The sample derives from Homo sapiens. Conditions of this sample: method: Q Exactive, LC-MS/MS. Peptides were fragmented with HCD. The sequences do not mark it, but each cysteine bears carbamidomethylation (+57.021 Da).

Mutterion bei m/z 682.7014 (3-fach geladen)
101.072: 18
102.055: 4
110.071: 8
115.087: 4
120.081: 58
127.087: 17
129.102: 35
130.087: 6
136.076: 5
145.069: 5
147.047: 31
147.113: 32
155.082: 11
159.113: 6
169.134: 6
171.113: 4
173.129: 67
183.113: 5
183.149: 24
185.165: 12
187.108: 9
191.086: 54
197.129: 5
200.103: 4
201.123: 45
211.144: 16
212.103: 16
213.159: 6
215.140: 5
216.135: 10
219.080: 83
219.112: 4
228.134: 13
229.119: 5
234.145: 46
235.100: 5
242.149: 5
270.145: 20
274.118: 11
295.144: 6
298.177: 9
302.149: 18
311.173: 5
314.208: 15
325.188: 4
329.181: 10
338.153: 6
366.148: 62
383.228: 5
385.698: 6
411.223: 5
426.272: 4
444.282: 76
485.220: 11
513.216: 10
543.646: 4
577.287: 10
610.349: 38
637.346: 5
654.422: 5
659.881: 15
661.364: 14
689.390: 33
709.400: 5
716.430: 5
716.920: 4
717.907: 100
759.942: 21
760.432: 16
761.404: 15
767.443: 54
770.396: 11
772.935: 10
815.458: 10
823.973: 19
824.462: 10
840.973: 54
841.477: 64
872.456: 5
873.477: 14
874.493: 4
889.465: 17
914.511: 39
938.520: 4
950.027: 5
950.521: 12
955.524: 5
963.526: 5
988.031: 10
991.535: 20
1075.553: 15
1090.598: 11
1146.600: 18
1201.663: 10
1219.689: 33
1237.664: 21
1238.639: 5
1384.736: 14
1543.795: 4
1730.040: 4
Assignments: 147.113 -> y1 +K; 234.145 -> y2 +S; 444.282 -> y4 +PI; 654.422 -> y6 +PI; 689.390 -> y13++; 717.907 -> y14++ +G; 767.443 -> y15++ +V; 840.973 -> y16++ +F; 914.511 -> y17++ +F; 950.027 -> y18++ +A; 219.080 -> b2 +M(ox)A; 366.148 -> b3 +F; 513.216 -> b4 +F; 129.102 -> y1-H2O; 130.087 -> y1-NH3; 216.135 -> y2-H2O; 426.272 -> y4-H2O; 383.228 -> y7-H2O++; 709.400 -> y14-NH3++; 155.082 -> b2-CH4SO; 302.149 -> b3-CH4SO; 191.086 -> a2; 338.153 -> a3; 485.220 -> a4; 661.364 -> prec-CH4SO+++; 171.113 -> int LG; 173.129 -> int IS-CO; 183.113 -> int IS-H2O; 183.149 -> int PI-CO; 201.123 -> int IS; 211.144 -> int PI; 212.103 -> int GPG; 219.112 -> int AF; 295.144 -> int FF; 298.177 -> int PIS; 311.173 -> int VGPG; 102.055 -> imm(E); 120.081 -> imm(F); 841.477 -> y16++ iso1
Peptide: M(ox)AFFVGPGNRLGEPIPISK
ID confidence: 99%
Modifications: oxidation on M1 | Formula: C94H148N24O25S | Error: +2.7 ppm | Cleavages seen: 10 of 18 | Protein's organism: Homo sapiens | Neutral mass: 2045.082 Da